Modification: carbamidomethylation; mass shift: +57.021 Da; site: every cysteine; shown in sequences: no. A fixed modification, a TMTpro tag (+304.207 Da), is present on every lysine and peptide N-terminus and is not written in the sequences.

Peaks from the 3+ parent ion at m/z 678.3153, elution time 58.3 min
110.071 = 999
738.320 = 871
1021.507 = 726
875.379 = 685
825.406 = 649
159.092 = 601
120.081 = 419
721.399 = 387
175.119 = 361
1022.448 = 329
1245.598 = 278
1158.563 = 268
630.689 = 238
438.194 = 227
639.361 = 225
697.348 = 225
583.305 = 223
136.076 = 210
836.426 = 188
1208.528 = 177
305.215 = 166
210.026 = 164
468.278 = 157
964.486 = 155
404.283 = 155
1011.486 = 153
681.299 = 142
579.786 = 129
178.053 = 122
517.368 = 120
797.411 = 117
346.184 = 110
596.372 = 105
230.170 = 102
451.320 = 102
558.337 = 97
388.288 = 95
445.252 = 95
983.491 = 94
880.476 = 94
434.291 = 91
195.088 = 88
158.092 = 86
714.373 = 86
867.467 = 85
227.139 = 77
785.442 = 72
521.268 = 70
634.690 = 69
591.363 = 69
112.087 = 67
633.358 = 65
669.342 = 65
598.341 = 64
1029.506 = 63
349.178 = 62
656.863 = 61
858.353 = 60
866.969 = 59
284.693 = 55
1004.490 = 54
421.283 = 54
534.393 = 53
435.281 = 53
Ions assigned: y_1 175.119; y_5 521.268; y_6 681.299; y_7 738.320; y_8 875.379; y_8(2+) 438.194; y_9 1022.448; y_10 1208.528; b_1 468.278; b_2 583.305; b_3 697.348; b_4 825.406; b_5 1011.486; b_6 1158.563; y_1-NH3 158.092; y_8-NH3 858.353; a_4 797.411; a_5 983.491; int HG 195.088; H immonium 110.071; R-NH3 immonium 112.087; F immonium 120.081; Y immonium 136.076; W immonium 159.092; intact tag 305.215
Match: YDNQWFHGCTSTGR
Confidence: 0.99
Calculated mass: 2031.9182 Da | Error: +2.9 ppm | Matched intensity: 60% | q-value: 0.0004 | Neutral mass: 2031.924 Da | Residues the ladder does not order: T10-G13

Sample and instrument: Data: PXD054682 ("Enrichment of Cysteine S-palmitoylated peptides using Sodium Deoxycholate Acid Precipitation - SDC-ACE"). Species listed for the study: Acyrthosiphon pisum and Mus musculus. Proteins were subjected to digestion with trypsin. The fragmentation method was HCD.